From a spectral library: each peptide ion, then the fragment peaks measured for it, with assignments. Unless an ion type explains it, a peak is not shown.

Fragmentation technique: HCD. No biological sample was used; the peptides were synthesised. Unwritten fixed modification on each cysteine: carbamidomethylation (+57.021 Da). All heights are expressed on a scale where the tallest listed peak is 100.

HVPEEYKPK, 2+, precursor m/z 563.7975
110.071 14 imm. H
129.102 8 y1-H2O
147.113 3 y1
209.139 97 a2
226.155 5 y2-H2O
227.103 6 int(PE)
237.134 92 b2
244.165 16 y2
292.167 4 int(YK)
356.147 13 int(PEE)
372.261 5 y3
519.208 14 int(PEEY)
535.326 4 y4
647.302 25 int(PEEYK)
664.364 3 y5
890.462 100 y7
Probability: 99%

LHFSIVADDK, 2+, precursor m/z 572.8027
110.071 4 imm. H
129.102 4 y1-H2O
130.086 1 y1-NH3
147.113 6 y1
223.155 15 a2
244.129 4 y2-H2O
245.111 1 y2-NH3
251.150 100 b2
262.139 21 y2
285.134 3 int(HF)
330.181 1 int(FSI-H2O)
348.191 1 int(FSI)
359.156 1 y3-H2O
377.166 9 y3
380.210 1 b3-H2O
398.218 25 b3
430.192 2 y4-H2O
447.258 2 int(FSIV)
448.203 12 y4
467.240 2 b4-H2O
485.251 5 b4
507.256 4 y9-H2O++
516.261 74 y9++
547.271 10 y5
563.798 13 prec-H2O++
570.339 2 a5
580.324 5 b5-H2O
598.336 5 b5
660.357 5 y6
697.402 6 b6
747.388 27 y7
768.438 3 b7
876.445 4 y8-H2O
883.466 6 b8
894.456 96 y8
998.490 2 b9
1031.516 1 y9
Probability: 99%

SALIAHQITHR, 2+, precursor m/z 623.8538
110.071 6 imm. H
131.081 5 a2
159.076 12 b2
175.119 17 y1
199.179 4 int(LI-CO)
209.103 7 int(AH)
227.175 3 int(LI)
254.150 2 b3-H2O
266.124 2 int(HQ)
272.160 72 b3
298.211 3 int(ALI)
312.179 7 y2
325.186 2 int(QIT-H2O)
337.163 3 int(AHQ)
343.194 9 int(QIT)
357.249 7 a4
385.244 13 b4
396.216 35 y6++
413.226 17 y3
423.221 2 y7-NH3++
428.286 5 a5
431.734 29 y7++
438.272 3 b5-H2O
456.283 6 b5
488.278 31 y8++
526.309 21 y4
544.819 28 y9++
565.344 6 a6
580.336 7 y10++
593.340 6 b6
614.852 9 prec-H2O++
615.346 10 prec-NH3++
636.358 2 y5-H2O
637.338 3 y5-NH3
654.367 42 y5
773.413 3 y6-H2O
774.398 2 y6-NH3
791.426 71 y6
834.480 7 b8
845.435 3 y7-NH3
862.462 100 y7
917.510 2 b9-H2O
935.529 4 b9
975.543 28 y8
1088.638 4 y9
Probability: 99%

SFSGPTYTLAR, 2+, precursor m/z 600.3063
120.081 18 imm. F
127.087 2 int(GP-CO)
145.061 1 int(SG)
155.082 2 int(GP)
171.113 4 int(PT-CO)
175.119 9 y1
181.097 2 int(PT-H2O)
199.107 3 int(PT)
207.113 100 a2
229.130 2 y2-NH3
235.107 20 b2
238.119 1 int(GPT-H2O)
246.156 4 y2
256.130 2 int(GPT)
304.129 4 b3-H2O
322.140 3 b3
342.213 1 y3-NH3
353.697 4 y6-H2O++
359.240 4 y3
361.151 2 b4-H2O
402.223 1 y7-H2O++
411.229 10 y7++
430.734 1 y8-H2O++
443.262 1 y4-NH3
460.287 14 y4
463.219 1 int(PTYT)
474.251 2 y9-H2O++
606.330 1 y5-NH3
623.351 19 y5
706.390 2 y6-H2O
724.399 17 y6
803.443 2 y7-H2O
804.431 2 y7-NH3
821.451 26 y7
860.458 1 y8-H2O
861.451 1 y8-NH3
878.473 26 y8
947.494 5 y9-H2O
965.505 54 y9
Probability: 99%